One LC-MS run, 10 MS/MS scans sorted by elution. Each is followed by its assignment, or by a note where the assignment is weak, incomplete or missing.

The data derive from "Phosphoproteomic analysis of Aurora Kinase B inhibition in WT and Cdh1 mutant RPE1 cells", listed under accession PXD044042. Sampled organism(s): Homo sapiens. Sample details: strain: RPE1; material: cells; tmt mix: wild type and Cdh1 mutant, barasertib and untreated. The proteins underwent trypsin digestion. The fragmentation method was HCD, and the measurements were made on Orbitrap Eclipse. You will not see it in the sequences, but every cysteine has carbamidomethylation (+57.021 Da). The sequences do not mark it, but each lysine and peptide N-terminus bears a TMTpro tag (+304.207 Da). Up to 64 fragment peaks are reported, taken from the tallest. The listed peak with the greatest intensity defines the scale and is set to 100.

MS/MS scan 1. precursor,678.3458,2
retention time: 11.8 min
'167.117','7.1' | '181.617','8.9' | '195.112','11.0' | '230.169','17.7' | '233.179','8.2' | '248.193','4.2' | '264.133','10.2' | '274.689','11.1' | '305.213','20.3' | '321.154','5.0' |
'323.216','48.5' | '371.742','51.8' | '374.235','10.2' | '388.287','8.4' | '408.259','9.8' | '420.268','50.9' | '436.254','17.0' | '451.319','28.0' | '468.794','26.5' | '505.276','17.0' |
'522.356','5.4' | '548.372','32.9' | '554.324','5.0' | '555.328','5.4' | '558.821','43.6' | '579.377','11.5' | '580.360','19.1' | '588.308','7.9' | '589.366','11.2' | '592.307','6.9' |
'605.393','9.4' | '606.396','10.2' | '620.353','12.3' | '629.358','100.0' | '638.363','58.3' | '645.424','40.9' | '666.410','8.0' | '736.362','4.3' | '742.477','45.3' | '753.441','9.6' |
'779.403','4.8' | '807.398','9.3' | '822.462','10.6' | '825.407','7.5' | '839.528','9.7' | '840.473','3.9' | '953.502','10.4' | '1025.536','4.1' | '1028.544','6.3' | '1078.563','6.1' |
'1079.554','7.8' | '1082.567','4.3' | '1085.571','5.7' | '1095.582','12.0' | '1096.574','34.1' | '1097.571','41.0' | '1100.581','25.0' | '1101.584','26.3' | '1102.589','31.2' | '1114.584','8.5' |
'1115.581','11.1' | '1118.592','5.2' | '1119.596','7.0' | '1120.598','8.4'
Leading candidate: MS[+79.9663]SSGAK
How sure: firm, 98%
Mods: phosphorylation on S2
Chemical formula: C41[13C]14H97N10[15N]4O20PS
Residues whose order the peaks leave open: none
Identified fragments: y1 (451.319), y2 (522.356), y3 (579.377), y4 (666.410), y5 (753.441), b1 (436.254), y6-H3PO4 (822.462), b2-H3PO4 (505.276), b3-H3PO4 (592.307), b5-H3PO4 (736.362), b6-H3PO4 (807.398), a1 (408.259), p-H3PO4 2+ (629.358), whole tag (305.213)

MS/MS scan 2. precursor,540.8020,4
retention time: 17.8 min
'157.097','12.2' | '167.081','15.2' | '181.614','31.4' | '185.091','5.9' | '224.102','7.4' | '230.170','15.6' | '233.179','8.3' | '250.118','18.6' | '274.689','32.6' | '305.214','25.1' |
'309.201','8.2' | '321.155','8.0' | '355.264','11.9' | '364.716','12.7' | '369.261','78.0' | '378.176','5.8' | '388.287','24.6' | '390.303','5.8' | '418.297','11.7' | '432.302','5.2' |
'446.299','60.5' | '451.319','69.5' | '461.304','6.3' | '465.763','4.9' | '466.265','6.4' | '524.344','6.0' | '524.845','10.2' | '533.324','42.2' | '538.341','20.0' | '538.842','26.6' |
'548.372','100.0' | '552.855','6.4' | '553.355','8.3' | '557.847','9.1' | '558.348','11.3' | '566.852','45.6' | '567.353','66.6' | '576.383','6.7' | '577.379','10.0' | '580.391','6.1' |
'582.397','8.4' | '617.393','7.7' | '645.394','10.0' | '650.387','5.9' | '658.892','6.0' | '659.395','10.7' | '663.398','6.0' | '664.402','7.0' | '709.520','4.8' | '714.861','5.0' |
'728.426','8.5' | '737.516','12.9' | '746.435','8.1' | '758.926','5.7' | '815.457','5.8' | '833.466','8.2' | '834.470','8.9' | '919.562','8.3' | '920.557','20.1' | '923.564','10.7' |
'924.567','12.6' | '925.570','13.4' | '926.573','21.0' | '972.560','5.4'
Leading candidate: KPGPSGPSES[+79.9663]PK
How sure: firm, 99%
Mods: phosphorylation on S10
Chemical formula: C74[13C]21H158N17[15N]6O30P
Residues whose order the peaks leave open: P2-G3, P4-S5, P7-S8, E9-S10
Identified fragments: y1 (451.319), y2 (548.372), y2 2+ (274.689), b1 (737.516), b1 2+ (369.261), b3 2+ (446.299), b5 2+ (538.341), b6 2+ (566.852), b8 2+ (658.892), y3-H3PO4 (617.393), y3-H3PO4 2+ (309.201), y4-H3PO4 (746.435), y5-H3PO4 (833.466), y6-H3PO4 2+ (465.763), b6-H2O 2+ (557.847), a1 (709.520), int. PS-CO (157.097), int. PS-H2O (167.081), int. PS (185.091), whole tag (305.214), b5 2+ iso1 (538.842), b6-H2O 2+ iso1 (558.348), y5-H3PO4 iso1 (834.470)

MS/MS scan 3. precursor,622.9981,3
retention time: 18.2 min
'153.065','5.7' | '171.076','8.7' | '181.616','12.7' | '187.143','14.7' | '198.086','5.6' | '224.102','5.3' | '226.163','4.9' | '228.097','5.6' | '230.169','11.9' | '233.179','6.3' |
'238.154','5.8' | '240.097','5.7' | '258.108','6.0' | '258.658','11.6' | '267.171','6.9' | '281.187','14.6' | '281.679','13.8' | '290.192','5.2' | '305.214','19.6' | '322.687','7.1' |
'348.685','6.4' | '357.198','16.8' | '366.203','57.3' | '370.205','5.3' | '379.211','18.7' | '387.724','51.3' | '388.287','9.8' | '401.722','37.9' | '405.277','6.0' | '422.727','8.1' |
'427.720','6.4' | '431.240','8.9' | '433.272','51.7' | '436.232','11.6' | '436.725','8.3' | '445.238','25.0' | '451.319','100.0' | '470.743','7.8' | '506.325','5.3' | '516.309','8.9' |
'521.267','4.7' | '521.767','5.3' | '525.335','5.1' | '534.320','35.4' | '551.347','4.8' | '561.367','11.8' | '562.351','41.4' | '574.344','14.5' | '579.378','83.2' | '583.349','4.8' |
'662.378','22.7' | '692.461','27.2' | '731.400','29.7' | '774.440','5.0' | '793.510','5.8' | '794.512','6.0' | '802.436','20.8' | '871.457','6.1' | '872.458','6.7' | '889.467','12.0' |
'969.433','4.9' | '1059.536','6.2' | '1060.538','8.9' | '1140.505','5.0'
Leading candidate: QTQS[+79.9663]ASSTLQK
How sure: firm, 98%
Mods: phosphorylation on S4
Chemical formula: C63[13C]14H134N17[15N]4O29P
Residues whose order the peaks leave open: S4-S7
Identified fragments: y1 (451.319), y1 2+ (226.163), y2 (579.378), y2 2+ (290.192), y3 (692.461), y4 (793.510), b1 (433.272), b2 (534.320), b3 (662.378), y2-H2O (561.367), y2-NH3 (562.351), y2-NH3 2+ (281.679), b2-H2O (516.309), b4-H3PO4 (731.400), b5-H3PO4 (802.436), b6-H3PO4 (889.467), b6-H2O (969.433), a1 (405.277), a2 (506.325), whole tag (305.214)

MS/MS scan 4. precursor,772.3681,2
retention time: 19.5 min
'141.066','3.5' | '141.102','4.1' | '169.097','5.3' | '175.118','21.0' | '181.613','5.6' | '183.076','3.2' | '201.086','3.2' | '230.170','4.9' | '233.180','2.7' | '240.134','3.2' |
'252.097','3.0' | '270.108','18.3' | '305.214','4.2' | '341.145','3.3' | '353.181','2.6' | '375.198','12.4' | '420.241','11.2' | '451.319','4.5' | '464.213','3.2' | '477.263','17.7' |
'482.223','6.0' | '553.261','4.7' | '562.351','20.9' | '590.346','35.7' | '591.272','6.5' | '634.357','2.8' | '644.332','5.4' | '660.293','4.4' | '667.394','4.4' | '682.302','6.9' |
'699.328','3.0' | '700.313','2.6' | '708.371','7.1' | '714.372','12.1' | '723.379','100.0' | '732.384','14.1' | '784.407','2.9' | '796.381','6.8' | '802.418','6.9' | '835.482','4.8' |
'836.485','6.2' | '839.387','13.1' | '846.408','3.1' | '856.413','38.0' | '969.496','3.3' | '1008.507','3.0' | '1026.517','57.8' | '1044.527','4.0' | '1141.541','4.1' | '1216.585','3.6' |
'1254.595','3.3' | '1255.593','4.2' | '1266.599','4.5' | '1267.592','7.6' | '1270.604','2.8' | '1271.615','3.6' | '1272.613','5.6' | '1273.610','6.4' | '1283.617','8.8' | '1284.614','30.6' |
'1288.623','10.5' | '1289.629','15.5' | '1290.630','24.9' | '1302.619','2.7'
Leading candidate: DGIPVS[+79.9663]SEAER
How sure: good, 95%
Mods: phosphorylation on S6
Chemical formula: C55[13C]7H104N15[15N]2O26P
Residues whose order the peaks leave open: P4-S6, S7-E8, A9-E10
Identified fragments: y1 (175.118), y3 (375.198), y5 (591.272), b1 (420.241), b2 (477.263), b3 (590.346), y6-H3PO4 (660.293), y8-H3PO4 (856.413), y9-H3PO4 (969.496), y10-H3PO4 (1026.517), a3 (562.351), p-H3PO4 2+ (723.379), int. EA-H2O (183.076), int. EA (201.086), whole tag (305.214)

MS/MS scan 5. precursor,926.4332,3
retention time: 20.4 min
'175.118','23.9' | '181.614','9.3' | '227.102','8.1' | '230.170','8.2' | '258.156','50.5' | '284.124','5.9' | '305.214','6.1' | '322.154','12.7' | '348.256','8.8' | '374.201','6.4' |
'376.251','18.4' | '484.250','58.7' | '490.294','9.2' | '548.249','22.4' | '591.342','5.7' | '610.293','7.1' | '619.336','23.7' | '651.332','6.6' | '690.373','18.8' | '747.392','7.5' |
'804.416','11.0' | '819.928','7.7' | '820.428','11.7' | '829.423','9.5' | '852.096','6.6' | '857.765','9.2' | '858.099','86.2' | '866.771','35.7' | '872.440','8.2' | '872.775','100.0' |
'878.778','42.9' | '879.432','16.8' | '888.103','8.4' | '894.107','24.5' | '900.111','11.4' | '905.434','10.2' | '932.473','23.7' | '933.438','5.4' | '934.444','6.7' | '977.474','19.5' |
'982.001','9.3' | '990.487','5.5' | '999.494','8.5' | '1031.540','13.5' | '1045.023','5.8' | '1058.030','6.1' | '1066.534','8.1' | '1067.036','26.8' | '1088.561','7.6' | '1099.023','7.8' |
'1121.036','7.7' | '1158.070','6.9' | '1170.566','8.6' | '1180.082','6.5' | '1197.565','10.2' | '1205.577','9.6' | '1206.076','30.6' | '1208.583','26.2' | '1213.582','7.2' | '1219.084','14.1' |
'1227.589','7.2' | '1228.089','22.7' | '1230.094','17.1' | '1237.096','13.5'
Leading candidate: ANEAGGQVGPEAPRPPETS[+79.9663]PEM[+15.9949]R
How sure: good, 90%
Also possible: ANEAGGQVGPEAPRPPET[+79.9663]SPEM[+15.9949]R - speculative, 10%
The site of the modification is ambiguous.
Mods: phosphorylation on S19 and oxidation on M22
Chemical formula: C106[13C]7H183N32[15N]2O43PS
Residues whose order the peaks leave open: P10-R14, P15-S19, P20-E21
Identified fragments (first sequence): y1 (175.118), y2 (322.154), y4 (548.249), b1 (376.251), b2 (490.294), b3 (619.336), b4 (690.373), b5 (747.392), b6 (804.416), b7 (932.473), b8 (1031.540), b9 (1088.561), b14 2+ (819.928), y2-CH4SO (258.156), y4-CH4SO (484.250), y10-H3PO4 (1197.565), b19-H3PO4 2+ (1066.534), a1 (348.256), a3 (591.342), int. GPE (284.124), whole tag (305.214), b14 2+ iso1 (820.428)

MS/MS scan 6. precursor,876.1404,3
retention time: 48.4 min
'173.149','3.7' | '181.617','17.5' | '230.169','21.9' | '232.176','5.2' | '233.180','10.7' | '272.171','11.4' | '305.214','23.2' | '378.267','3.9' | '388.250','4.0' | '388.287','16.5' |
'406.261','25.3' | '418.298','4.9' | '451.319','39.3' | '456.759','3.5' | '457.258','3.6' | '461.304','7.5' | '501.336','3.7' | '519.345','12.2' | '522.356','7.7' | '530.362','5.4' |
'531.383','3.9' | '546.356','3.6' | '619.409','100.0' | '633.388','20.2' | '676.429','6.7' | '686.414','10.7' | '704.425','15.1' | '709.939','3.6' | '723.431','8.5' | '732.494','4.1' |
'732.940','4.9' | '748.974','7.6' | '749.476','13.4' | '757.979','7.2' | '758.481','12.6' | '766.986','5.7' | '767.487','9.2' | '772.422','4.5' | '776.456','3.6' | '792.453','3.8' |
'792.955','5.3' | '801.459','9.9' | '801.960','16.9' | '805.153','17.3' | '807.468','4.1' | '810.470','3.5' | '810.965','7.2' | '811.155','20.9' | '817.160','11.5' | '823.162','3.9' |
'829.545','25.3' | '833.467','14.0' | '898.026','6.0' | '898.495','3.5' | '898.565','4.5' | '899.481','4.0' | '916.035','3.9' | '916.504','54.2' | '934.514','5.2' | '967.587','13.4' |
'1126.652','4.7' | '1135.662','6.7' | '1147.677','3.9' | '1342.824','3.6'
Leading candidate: TLNAET[+79.9663]PKSS[+79.9663]PLPAK
How sure: good, 95%
Mods: phosphorylation on T6 and phosphorylation on S10
Chemical formula: C92[13C]21H193N21[15N]6O38P2
Residues whose order the peaks leave open: T6-K8, S9-S10
Identified fragments: y1 (451.319), y2 (522.356), y3 (619.409), y4 (732.494), y5 (829.545), b1 (406.261), b2 (519.345), b3 (633.388), b4 (704.425), b5 (833.467), b8 2+ (772.422), y6-H3PO4 (898.565), y9-H3PO4 2+ (757.979), b2-H2O (501.336), b4-H2O (686.414), b6-H3PO4 (916.504), b8-H3PO4 2+ (723.431), a1 (378.267), a4 (676.429), int. PK (530.362), whole tag (305.214), y9-H3PO4 2+ iso1 (758.481)

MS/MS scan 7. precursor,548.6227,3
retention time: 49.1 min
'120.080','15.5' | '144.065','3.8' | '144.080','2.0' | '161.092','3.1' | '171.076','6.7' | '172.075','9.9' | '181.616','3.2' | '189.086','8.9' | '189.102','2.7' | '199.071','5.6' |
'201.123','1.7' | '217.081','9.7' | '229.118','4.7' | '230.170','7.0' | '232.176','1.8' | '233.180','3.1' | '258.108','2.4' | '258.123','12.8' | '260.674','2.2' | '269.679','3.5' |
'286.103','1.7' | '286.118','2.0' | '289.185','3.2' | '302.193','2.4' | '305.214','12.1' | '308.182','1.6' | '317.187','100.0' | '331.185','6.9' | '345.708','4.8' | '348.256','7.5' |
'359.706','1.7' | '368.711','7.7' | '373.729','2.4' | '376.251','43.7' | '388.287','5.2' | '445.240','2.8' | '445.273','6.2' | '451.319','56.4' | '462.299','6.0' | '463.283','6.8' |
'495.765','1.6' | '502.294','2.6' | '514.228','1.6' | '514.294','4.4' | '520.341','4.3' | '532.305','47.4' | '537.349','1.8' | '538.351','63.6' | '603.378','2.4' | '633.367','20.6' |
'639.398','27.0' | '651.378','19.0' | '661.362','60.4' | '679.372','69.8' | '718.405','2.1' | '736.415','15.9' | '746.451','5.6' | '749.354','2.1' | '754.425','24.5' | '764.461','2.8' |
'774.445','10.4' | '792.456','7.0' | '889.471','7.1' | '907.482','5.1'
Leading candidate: ASS[+79.9663]FLDTSK
How sure: firm, 98%
Mods: phosphorylation on S3
Chemical formula: C57[13C]14H117N12[15N]4O25P
Residues whose order the peaks leave open: S3-L5
Identified fragments: y1 (451.319), y2 (538.351), y2 2+ (269.679), y3 (639.398), y4 (754.425), b1 (376.251), b2 (463.283), y2-H2O (520.341), y2-H2O 2+ (260.674), y4-H2O (736.415), y4-H2O 2+ (368.711), b2-H2O (445.273), b3-H3PO4 (532.305), b4-H3PO4 (679.372), b5-H3PO4 (792.456), b6-H3PO4 (907.482), a1 (348.256), int. TS-CO (161.092), int. TS-H2O (171.076), int. TS (189.086), int. DT-H2O (199.071), int. LD-CO (201.123), int. DT (217.081), int. LD (229.118), imm. F (120.080), whole tag (305.214)

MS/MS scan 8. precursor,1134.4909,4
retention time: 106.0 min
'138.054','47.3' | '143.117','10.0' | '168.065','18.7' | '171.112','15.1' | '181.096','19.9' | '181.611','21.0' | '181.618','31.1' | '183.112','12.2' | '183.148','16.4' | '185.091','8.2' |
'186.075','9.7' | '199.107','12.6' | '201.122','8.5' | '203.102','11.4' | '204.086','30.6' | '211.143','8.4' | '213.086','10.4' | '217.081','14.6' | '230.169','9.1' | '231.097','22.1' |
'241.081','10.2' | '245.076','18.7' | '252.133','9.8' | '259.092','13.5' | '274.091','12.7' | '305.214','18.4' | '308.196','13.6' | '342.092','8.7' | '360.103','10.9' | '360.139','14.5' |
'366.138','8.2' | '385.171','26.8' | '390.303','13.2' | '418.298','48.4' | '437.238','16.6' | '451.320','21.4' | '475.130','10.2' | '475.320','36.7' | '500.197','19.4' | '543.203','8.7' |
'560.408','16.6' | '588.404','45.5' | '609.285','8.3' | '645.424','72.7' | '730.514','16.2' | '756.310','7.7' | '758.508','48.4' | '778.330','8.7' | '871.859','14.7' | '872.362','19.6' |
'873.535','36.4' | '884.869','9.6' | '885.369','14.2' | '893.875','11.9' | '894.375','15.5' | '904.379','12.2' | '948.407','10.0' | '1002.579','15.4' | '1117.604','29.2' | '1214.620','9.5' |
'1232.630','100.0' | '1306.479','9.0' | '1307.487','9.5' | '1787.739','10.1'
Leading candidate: LGLGIDEDDPTADDTSAAVTEEMPPLEGDDDTS[+79.9663]RMEEVD
How sure: tentative, 60%
Also possible: LGLGIDEDDPTADDTSAAVTEEMPPLEGDDDT[+79.9663]SRMEEVD - speculative, 25%
The site of the modification is ambiguous.
Identified fragments (first sequence): b1 (418.298), b2 (475.320), b3 (588.404), b4 (645.424), b5 (758.508), b6 (873.535), b7 (1002.579), b8 (1117.604), b9 (1232.630), y8-H3PO4 (948.407), y16-H3PO4 2+ (893.875), b9-H2O (1214.620), a1 (390.303), a3 (560.408), a5 (730.514), int. GL-CO (143.117), int. GL (171.112), int. PT-H2O (181.096), int. VT-H2O (183.112), int. PL-CO (183.148), int. DP-CO (185.091), int. PT (199.107), int. VT (201.122), int. TE-CO (203.102), int. PL (211.143), int. DP (213.086), int. DT (217.081), int. TE (231.097), int. EE-H2O (241.081), int. DE (245.076), int. EE (259.092), int. PPL (308.196), int. DED-H2O (342.092), int. DED (360.103), int. TEE (360.139), int. DPTA (385.171), int. PPLE (437.238), int. DEDD (475.130), int. PTADD (500.197), int. PPLEGD (609.285), whole tag (305.214), y16-H3PO4 2+ iso1 (894.375)

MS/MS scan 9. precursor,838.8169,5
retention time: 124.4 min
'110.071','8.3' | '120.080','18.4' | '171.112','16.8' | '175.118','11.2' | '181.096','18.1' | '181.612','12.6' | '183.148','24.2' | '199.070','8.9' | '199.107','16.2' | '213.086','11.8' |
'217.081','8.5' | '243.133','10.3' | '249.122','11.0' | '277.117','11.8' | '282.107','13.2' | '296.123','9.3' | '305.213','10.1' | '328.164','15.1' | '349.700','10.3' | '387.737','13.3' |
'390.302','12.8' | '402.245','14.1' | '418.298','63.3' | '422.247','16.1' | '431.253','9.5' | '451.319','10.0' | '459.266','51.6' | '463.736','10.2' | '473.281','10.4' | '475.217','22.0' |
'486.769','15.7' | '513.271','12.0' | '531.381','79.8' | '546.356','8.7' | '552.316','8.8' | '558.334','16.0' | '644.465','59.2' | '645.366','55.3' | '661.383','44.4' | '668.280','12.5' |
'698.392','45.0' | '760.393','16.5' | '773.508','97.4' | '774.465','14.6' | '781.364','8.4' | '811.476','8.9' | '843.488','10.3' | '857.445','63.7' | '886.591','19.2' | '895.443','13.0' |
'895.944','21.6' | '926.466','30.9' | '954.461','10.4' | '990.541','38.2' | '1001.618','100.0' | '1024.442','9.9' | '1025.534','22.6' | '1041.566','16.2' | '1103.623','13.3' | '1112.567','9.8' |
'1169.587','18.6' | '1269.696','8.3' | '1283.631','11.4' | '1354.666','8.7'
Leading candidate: LILELDPTFEPIPTHM[+15.9949]NALGSQANGSVS[+79.9663]PDSVGGGLR
How sure: good, 90%
Mods: oxidation on M16 and phosphorylation on S28
Chemical formula: C173[13C]7H291N46[15N]2O62PS
Residues whose order the peaks leave open: P7-V27, G34-L36
Identified fragments: y1 (175.118), y4 (402.245), y5 (459.266), y6 (558.334), y7 (645.366), y8 (760.393), y9 (857.445), y10 (1024.442), b1 (418.298), b2 (531.381), b3 (644.465), b4 (773.508), b5 (886.591), b6 (1001.618), y10-H3PO4 (926.466), y10-H3PO4 2+ (463.736), y11-H3PO4 (1025.534), y11-H3PO4 2+ (513.271), y12-H3PO4 (1112.567), y13-H3PO4 (1169.587), y14-H3PO4 (1283.631), y15-H3PO4 (1354.666), a1 (390.302), int. LG (171.112), int. PT-H2O (181.096), int. PT (199.107), int. DP (213.086), int. LE (243.133), int. TF (249.122), int. FE (277.117), int. PTFE (475.217), int. PTHM[+15.9949]NA (668.280), imm. H (110.071), imm. F (120.080), whole tag (305.213)

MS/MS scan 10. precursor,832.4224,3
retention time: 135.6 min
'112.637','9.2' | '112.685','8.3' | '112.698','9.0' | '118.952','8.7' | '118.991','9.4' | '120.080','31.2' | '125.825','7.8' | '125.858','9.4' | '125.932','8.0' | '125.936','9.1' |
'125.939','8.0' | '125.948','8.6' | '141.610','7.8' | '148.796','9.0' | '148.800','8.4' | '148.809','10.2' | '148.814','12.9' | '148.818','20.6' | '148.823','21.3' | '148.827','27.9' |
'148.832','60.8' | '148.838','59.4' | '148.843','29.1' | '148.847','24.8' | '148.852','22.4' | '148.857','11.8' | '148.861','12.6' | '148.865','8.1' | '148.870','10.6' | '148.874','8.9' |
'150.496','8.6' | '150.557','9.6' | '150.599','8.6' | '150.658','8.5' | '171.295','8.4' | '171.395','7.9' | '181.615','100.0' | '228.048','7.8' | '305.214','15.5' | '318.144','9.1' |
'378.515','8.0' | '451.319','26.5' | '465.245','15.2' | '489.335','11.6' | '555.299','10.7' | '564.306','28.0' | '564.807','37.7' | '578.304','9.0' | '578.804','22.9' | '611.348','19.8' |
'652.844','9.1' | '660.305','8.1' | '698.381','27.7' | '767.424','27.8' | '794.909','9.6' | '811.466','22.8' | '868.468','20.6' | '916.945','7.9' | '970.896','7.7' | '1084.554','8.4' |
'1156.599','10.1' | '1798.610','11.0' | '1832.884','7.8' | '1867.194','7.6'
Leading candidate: ALYDTFS[+79.9663]AFGNILSCK
How sure: good, 95%
Mods: phosphorylation on S7
Chemical formula: C98[13C]14H174N21[15N]4O34PS
Residues whose order the peaks leave open: A1-L2, Y3-D4, F6-I12
Identified fragments: y1 (451.319), y2 (611.348), y3 (698.381), y4 (811.466), b2 (489.335), b4 (767.424), b5 (868.468), b7-H3PO4 (1084.554), imm. F (120.080), whole tag (305.214)